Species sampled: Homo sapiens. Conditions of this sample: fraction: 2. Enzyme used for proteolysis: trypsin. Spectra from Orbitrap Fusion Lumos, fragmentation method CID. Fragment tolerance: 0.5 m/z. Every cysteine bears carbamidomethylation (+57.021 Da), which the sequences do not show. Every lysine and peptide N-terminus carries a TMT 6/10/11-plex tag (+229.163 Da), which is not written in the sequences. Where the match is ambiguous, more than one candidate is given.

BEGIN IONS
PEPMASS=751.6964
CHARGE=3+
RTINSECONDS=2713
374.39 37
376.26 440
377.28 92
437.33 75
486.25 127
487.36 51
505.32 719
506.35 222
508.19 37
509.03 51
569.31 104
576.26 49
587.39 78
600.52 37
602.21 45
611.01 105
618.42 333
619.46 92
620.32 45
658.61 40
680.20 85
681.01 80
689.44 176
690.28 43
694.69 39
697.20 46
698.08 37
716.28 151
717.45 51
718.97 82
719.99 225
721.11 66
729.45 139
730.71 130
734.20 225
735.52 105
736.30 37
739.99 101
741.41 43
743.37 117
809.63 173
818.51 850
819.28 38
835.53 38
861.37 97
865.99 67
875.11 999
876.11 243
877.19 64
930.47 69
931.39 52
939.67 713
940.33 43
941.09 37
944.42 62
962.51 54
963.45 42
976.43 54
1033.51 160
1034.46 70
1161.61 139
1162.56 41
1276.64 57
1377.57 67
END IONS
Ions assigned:
ion	m/z
b14++	875.11
b13++	818.51
y2	505.32
b15++	939.67
y1	376.26
y3	618.42
y2 isotope	506.35
b11++	689.44
b13-H2O++	809.63
b8	1033.51
y4-H2O	729.45
b9	1161.61
y8++	611.01
b6	861.37
y3 isotope	619.46
y1 isotope	377.28
b11-H2O++	680.20
b8 isotope	1034.46
b15-H2O++	930.47
b11	1377.57
b14-H2O++	865.99
b7-H2O	944.42
b10	1276.64
b7	962.51
b7 isotope	963.45
b9 isotope	1162.56
y4++	374.39
b8-H2O++	508.19
Likeliest peptide: Q[+0.9840]GEDNSTAQDTEELEK
Chance of being right: 0.65
Not ruled out: QGEDN[+0.9840]STAQDTEELEK, probability 0.30
Taxon: Homo sapiens
Precursor neutral mass: 2252.067 Da